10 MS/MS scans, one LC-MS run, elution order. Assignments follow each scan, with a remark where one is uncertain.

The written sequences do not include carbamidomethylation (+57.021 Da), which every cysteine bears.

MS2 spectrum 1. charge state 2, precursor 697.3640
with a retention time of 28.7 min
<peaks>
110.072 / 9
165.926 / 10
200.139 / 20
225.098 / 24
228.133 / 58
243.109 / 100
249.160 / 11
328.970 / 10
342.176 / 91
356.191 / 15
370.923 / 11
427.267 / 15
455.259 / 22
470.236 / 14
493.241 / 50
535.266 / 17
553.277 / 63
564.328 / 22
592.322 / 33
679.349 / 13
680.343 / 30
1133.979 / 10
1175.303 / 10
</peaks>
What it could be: unidentified

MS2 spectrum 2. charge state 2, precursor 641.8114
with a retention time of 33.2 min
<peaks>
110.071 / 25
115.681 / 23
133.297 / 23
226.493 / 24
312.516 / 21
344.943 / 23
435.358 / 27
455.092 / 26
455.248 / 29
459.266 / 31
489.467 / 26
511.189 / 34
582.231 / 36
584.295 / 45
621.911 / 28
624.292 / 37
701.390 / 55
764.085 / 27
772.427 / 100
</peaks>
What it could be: none found

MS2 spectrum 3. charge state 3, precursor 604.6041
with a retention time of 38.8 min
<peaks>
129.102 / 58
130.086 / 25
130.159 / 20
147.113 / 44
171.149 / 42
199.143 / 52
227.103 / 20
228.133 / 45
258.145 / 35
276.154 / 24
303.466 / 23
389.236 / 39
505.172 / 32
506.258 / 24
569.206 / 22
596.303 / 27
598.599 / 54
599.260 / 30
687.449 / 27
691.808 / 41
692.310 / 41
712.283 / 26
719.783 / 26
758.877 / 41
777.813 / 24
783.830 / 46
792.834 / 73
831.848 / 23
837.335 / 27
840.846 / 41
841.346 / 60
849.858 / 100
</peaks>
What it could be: not identified

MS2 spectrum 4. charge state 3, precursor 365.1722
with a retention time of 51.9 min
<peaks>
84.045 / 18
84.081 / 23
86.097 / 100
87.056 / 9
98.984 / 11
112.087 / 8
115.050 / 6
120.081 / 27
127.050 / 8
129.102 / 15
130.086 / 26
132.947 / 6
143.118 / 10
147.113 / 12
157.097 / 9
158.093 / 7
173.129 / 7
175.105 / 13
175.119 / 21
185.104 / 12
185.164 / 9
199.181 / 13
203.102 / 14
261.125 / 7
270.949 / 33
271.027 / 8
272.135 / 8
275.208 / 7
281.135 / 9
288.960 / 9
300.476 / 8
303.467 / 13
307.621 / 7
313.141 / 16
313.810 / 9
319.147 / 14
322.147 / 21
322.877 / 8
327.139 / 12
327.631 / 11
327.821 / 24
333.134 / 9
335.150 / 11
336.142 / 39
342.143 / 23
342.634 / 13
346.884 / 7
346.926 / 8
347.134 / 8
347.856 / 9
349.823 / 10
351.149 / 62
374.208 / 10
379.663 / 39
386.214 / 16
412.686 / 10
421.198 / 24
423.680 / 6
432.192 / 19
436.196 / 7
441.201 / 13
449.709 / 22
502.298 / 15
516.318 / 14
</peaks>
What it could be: not identified

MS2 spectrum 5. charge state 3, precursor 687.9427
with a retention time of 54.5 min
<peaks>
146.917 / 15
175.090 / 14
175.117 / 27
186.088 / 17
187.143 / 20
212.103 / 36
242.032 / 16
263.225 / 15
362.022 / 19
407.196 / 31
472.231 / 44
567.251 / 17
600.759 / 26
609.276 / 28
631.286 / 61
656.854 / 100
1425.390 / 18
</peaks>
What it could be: no peptide assigned

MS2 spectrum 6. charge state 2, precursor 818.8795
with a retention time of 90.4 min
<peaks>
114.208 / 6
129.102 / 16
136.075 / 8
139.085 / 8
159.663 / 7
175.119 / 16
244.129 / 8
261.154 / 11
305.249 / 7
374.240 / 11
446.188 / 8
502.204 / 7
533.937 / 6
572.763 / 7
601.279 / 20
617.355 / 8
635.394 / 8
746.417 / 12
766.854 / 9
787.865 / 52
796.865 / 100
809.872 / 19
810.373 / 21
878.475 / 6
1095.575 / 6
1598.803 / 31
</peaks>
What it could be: no reliable match

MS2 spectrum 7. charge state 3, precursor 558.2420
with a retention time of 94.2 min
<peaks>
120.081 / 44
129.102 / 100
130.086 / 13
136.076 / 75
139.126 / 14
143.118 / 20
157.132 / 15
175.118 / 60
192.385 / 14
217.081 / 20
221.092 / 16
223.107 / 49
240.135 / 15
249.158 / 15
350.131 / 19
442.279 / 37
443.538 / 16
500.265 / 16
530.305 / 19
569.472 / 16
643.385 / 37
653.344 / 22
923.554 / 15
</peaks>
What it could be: not identified

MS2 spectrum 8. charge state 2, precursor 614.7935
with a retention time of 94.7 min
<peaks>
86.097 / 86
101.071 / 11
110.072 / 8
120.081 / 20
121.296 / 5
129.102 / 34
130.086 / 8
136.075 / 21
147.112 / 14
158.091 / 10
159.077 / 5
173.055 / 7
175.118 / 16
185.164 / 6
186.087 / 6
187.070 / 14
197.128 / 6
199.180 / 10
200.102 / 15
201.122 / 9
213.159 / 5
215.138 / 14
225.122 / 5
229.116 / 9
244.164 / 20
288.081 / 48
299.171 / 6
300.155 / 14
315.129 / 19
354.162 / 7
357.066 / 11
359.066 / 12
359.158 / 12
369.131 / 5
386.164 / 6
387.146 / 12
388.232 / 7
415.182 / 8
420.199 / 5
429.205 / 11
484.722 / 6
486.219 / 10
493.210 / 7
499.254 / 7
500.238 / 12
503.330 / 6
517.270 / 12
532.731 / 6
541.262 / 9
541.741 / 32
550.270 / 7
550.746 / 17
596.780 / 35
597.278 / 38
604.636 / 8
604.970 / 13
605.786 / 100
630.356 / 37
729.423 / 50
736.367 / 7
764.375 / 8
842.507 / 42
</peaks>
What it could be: unidentified
Some peaks fit a peptide that may have been co-isolated: DGDVLVLENVR (2+, m/z 614.83): b2 173.06, y1 175.12, b3 288.08, y3 388.23, b5 500.24, y4 517.27, y5 630.36, y6 729.42, y7 842.51

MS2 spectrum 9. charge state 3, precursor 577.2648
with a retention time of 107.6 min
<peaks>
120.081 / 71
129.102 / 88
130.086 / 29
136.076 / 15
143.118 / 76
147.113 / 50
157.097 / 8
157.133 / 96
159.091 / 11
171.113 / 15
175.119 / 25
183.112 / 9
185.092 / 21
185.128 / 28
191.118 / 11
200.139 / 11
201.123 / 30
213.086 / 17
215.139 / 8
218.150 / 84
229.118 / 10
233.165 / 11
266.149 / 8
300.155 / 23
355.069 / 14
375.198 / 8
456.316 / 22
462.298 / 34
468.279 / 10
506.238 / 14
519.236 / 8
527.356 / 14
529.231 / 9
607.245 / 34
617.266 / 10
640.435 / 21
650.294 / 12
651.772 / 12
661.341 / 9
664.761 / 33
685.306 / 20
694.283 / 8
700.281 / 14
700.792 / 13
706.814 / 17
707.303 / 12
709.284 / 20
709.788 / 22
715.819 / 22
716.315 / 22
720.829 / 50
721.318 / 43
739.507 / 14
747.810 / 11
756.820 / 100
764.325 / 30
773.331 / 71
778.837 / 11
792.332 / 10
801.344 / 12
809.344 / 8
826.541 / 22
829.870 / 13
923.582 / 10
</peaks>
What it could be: unassigned
Some peaks fit a peptide that may have been co-isolated: IDPSVLAPLVK (2+, m/z 576.36): y1 147.11, b2 229.12, y4 456.32, y5 527.36, y6 640.44, y7 739.51, y8 826.54

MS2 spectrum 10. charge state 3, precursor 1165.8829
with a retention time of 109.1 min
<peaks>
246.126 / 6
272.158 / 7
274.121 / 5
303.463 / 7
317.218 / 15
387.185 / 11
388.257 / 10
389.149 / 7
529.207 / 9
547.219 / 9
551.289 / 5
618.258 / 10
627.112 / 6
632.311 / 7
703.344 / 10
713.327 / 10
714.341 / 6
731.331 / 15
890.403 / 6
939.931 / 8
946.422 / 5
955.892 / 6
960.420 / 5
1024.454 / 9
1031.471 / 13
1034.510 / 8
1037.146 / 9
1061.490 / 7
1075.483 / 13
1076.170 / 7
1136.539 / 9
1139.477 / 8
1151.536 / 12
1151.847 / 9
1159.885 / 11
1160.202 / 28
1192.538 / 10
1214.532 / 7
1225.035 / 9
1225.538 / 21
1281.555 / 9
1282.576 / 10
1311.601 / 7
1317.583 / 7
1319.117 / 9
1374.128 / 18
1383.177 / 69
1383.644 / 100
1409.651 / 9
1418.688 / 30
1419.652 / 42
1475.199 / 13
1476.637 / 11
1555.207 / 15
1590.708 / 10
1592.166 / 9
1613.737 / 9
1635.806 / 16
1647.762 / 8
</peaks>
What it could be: no confident match

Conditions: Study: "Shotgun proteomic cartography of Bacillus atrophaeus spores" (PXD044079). Material from Bacillus atrophaeus ATCC 9372 was analysed. Conditions of this sample: strain: ATCC 9372; material: spores; extract: SDS-PAGE single band, trypsin digest. The peptides result from digestion with trypsin. Source instrument: Q Exactive HF.